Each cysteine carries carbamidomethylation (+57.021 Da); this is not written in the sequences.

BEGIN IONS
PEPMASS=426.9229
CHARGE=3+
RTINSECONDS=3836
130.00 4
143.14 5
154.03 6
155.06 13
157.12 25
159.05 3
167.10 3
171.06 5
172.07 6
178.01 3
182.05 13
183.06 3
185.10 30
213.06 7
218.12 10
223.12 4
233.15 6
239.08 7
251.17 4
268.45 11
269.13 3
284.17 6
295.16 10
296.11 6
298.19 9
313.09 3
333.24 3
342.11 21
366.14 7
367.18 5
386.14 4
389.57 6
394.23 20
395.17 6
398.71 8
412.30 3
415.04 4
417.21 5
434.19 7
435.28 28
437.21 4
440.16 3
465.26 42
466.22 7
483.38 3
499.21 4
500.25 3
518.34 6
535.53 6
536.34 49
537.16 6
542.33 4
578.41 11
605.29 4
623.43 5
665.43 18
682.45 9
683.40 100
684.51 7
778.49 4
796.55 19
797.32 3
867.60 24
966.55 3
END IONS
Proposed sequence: QALVAIFTHLR[Label:13C(6)15N(4)]
Certainty: 0.99
Theoretical neutral mass: 1277.7484 Da
Mass error: -1.2 ppm
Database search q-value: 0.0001
Protein's organism: Homo sapiens
Labelled peaks: 683.40 = y5+ | 536.34 = y4+ | 465.26 = b5-H2O+ | 185.10 = y1+ | 435.28 = y3+ | 157.12 = b3++ | 867.60 = y7+ | 342.11 = y5++ | 394.23 = b4-H2O+ | 796.55 = y6+ | 665.43 = y5-H2O+ | 182.05 = b2-H2O+ | 578.41 = b6-H2O+ | 295.16 = b3-H2O+ | 218.12 = y3++ | 298.19 = y2+ | 398.71 = y6++ | 466.22 = b5-H2O+ isotope | 684.51 = y5+ isotope | 518.34 = y4-H2O+ | 395.17 = b4-H2O+ isotope | 172.07 = a2+ | 537.16 = y4+ isotope | 778.49 = y6-H2O+ | 167.10 = y1-H2O+ | 412.30 = b4+ | 966.55 = y8+ | 483.38 = b5+

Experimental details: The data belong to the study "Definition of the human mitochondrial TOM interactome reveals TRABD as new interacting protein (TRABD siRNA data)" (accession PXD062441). Sample source (organism): Homo sapiens. Sample conditions: strain: HEK293 Flp-In T-REx; material: whole cell lysate; medium: SILAC DMEM high glucose with 10% dialyzed FBS; time: 72 h after siRNA transfection; silac mix: TRABD siRNA versus non-targeting siRNA. Protein cleavage by trypsin. Spectra were recorded on Orbitrap Ascend using HCD fragmentation. Fragment tolerance: 0.5 m/z.